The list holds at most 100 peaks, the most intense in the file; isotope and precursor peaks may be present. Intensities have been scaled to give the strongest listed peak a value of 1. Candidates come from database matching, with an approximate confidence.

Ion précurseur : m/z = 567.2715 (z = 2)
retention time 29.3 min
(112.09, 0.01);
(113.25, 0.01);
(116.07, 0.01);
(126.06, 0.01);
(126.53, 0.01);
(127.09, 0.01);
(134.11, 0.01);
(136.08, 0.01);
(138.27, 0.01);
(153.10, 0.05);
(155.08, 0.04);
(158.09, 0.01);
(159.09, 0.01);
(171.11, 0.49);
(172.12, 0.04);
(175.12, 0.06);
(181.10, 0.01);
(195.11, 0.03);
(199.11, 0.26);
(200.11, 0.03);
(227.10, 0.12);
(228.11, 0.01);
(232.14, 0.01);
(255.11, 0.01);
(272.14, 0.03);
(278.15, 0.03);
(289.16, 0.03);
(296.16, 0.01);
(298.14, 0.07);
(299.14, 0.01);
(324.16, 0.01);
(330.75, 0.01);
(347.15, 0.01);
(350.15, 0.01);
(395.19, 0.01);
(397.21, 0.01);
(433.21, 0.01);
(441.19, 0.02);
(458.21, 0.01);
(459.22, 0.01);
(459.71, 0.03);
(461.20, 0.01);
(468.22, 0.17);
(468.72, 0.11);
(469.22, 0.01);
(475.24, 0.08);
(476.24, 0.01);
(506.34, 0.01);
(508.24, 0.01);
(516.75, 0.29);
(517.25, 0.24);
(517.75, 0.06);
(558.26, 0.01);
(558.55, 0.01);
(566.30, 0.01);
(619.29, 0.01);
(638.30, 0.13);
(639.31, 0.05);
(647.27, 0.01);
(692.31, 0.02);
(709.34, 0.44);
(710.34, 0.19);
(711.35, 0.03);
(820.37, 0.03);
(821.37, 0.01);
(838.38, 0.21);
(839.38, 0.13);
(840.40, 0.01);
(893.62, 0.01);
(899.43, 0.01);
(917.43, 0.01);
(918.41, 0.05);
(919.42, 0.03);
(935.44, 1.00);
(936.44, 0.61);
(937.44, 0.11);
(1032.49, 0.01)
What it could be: {"TPPEAYWNR": "99%"}
Modifications: none
Calculated mass: 1132.5302 Da
Explained intensity: 95%
Backbone bonds with an ion: 8 of 8
Protein's organism: Homo sapiens
Fragment ions:
R-NH3 immonium	112.09
Y immonium	136.08
y1-NH3	158.09
W immonium	159.09
a2	171.11
a2 iso1	172.12
y1	175.12
b2-H2O	181.10
PP internal	195.11
b2	199.11
b2 iso1	200.11
PE internal	227.10
PE internal iso1	228.11
y2-NH3	272.14
b3-H2O	278.15
y2	289.16
b3	296.16
PEA internal	298.14
PEA internal iso1	299.14
PPE internal	324.16
YW internal	350.15
PPEA internal	395.19
y3-NH3	458.21
y3-NH3 iso1	459.22
PEAY internal	461.20
y7²⁺	468.22
y7²⁺ iso1	468.72
y7²⁺ iso2	469.22
y3	475.24
y3 iso1	476.24
y8²⁺	516.75
y8²⁺ iso1	517.25
y8²⁺ iso2	517.75
parent-H2O²⁺	558.26
y4	638.30
y4 iso1	639.31
y5-NH3	692.31
y5	709.34
y5 iso1	710.34
y5 iso2	711.35
y6-H2O	820.37
y6-H2O iso1	821.37
y6	838.38
y6 iso1	839.38
y6 iso2	840.40
y7-H2O	917.43
y7-NH3	918.41
y7-NH3 iso1	919.42
y7	935.44
y7 iso1	936.44
y7 iso2	937.44
y8	1032.49

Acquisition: Sample organism: Homo sapiens. Fragmented using HCD.